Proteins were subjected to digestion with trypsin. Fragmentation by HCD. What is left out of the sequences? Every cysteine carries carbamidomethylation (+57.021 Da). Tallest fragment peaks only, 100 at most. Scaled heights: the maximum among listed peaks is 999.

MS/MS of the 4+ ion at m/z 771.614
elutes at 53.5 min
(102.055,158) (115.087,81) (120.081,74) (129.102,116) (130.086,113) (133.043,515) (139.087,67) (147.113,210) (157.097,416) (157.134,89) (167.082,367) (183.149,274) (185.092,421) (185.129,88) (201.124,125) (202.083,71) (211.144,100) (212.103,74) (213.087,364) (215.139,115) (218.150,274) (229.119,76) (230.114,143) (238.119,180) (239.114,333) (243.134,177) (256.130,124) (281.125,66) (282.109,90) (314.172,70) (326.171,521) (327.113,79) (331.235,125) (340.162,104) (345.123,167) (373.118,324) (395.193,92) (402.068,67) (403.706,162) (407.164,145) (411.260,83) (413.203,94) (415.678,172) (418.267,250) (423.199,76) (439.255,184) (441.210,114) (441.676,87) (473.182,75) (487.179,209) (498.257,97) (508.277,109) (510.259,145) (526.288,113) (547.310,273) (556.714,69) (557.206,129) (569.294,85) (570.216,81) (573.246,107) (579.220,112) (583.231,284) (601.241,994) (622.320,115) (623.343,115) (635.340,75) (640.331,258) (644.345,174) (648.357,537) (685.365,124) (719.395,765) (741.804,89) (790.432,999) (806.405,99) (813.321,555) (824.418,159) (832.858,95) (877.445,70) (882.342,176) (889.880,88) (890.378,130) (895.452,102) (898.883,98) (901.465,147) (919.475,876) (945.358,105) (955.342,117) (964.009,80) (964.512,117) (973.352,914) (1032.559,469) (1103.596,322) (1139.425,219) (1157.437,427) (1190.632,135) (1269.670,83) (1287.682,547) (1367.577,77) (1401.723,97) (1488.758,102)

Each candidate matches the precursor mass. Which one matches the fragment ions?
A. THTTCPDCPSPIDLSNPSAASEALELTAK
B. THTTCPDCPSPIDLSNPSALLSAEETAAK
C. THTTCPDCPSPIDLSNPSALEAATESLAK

C, namely THTTCPDCPSPIDLSNPSALEAATESLAK. Matching the b and y ions to the spectrum gives 23 for A, 24 for B and 30 for C.

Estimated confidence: high
Labelled peaks:
* 147.11 = y1
* 218.15 = y2
* 331.24 = y3
* 418.27 = y4
* 547.31 = y5
* 648.36 = y6
* 719.40 = y7
* 790.43 = y8
* 919.48 = y9
* 1032.56 = y10
* 1103.60 = y11
* 1190.63 = y12
* 1287.68 = y13
* 644.35 = y13 2+
* 1401.72 = y14
* 1488.76 = y15
* 964.01 = y19 2+
* 239.11 = b2
* 340.16 = b3
* 441.21 = b4
* 601.24 = b5
* 813.32 = b7
* 407.16 = b7 2+
* 973.35 = b8
* 487.18 = b8 2+
* 1157.44 = b10
* 579.22 = b10 2+
* 1367.58 = b12
* 741.80 = b13 2+
* 898.88 = b16 2+
* 129.10 = y1-H2O
* 130.09 = y1-NH3
* 201.12 = y2-NH3
* 901.47 = y9-H2O
* 1269.67 = y13-H2O
* 635.34 = y13-H2O 2+
* 423.20 = b4-H2O
* 212.10 = b4-H2O 2+
* 583.23 = b5-H2O
* 955.34 = b8-H2O
* 1139.43 = b10-H2O
* 570.22 = b10-H2O 2+
* 832.86 = b15-H2O 2+
* 889.88 = b16-H2O 2+
* 890.38 = b16-NH3 2+
* 573.25 = a5
* 945.36 = a8
* 157.10 = int. PS-CO
* 157.13 = int. AL-CO
* 167.08 = int. PS-H2O
* 183.15 = int. PI-CO
* 185.09 = int. PS
* 185.13 = int. AL
* 202.08 = int. SN
* 211.14 = int. PI
* 213.09 = int. PD
* 215.14 = int. LE-CO
* 229.12 = int. ID
* 238.12 = int. PSA-H2O
* 243.13 = int. LE
* 256.13 = int. PSA
* 314.17 = int. ALE
* 326.17 = int. PID
* 327.11 = int. CPS-H2O
* 345.12 = int. CPS
* 373.12 = int. CPD
* 413.20 = int. SPID
* 439.26 = int. PIDL
* 498.26 = int. PSALE
* 510.26 = int. PSPID
* 526.29 = int. PIDLS
* 557.21 = int. PDCPS
* 569.29 = int. PSALEA
* 623.34 = int. PSPIDL
* 640.33 = int. PIDLSN
* 102.06 = immonium E
* 133.04 = immonium C(cam)
* 964.51 = y19 2+ iso1